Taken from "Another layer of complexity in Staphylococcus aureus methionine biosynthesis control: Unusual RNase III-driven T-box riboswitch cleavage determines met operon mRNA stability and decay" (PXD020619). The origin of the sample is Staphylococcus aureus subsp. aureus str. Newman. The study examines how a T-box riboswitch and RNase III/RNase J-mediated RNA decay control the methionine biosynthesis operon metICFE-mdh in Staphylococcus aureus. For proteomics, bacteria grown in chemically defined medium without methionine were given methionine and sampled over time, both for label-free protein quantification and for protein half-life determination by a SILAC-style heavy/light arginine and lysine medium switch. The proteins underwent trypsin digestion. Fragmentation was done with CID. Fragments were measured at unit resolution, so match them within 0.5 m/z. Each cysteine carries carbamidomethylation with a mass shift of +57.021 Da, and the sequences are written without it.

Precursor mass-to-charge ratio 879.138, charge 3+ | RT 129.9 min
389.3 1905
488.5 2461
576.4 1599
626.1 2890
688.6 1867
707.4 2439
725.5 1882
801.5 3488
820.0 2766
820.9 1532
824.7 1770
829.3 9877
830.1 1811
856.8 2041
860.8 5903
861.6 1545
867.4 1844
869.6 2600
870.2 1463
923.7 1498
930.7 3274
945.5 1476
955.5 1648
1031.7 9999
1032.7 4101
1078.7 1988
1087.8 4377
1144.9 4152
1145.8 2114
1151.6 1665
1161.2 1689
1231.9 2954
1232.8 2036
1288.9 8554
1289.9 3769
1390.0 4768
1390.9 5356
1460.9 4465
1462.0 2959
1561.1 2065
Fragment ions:
y19³⁺	725.5
y7	824.7
b15²⁺	856.8
y8	923.7
b8	955.5
y19-H2O²⁺	1078.7
y19²⁺	1087.8
y20²⁺	1161.2
Putative IDs: {"GEQFPIFK(+8)LENQDGTVITNDILK(+8)": 0.75}
Precursor neutral mass: 2634.392 Da